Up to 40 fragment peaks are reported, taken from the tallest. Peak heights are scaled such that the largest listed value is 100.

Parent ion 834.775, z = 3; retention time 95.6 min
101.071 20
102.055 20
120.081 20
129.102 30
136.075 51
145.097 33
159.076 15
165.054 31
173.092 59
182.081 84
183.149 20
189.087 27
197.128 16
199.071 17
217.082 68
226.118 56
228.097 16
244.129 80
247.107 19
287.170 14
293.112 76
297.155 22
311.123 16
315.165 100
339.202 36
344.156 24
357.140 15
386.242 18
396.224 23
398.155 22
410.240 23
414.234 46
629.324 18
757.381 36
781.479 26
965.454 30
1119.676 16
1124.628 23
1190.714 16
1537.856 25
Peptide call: TAAAVSGAQPILSKLEPQIASASEY (90%)
PTMs: none; Formula: C110H180N28O38; Theoretical neutral mass: 2501.3013 Da; Cleavages seen: 10 of 24; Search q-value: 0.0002; Residues whose order the peaks leave open: T1-A2, S6-A8, P10-E16, P17-A22
Annotated peaks: 101.071 = Q immonium, 102.055 = E immonium, 136.075 = Y immonium, 145.097 = a2, 159.076 = internal-AS, 173.092 = b2, 182.081 = y1, 189.087 = internal-SE-CO, 199.071 = internal-SE-H2O, 217.082 = internal-SE, 226.118 = b3-H2O, 244.129 = b3, 287.170 = a4, 293.112 = y2-H2O, 297.155 = b4-H2O, 311.123 = y2, 315.165 = b4, 339.202 = internal-QPI, 344.156 = internal-SGAQ, 386.242 = a5, 396.224 = b5-H2O, 398.155 = y3, 410.240 = internal-AQPI, 414.234 = b5, 629.324 = b8, 757.381 = b9, 965.454 = y9, 1537.856 = b16

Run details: Species: Homo sapiens. Recorded for this sample: material: prefrontal cortex, sarkosyl-insoluble filament extract; clinical group: FTLD-TDP type C; extract: sarkosyl-insoluble, chymotrypsin digest; fraction: 1. Protease: chymotrypsin. Instrument used: Q Exactive Plus. Fragmentation used: HCD.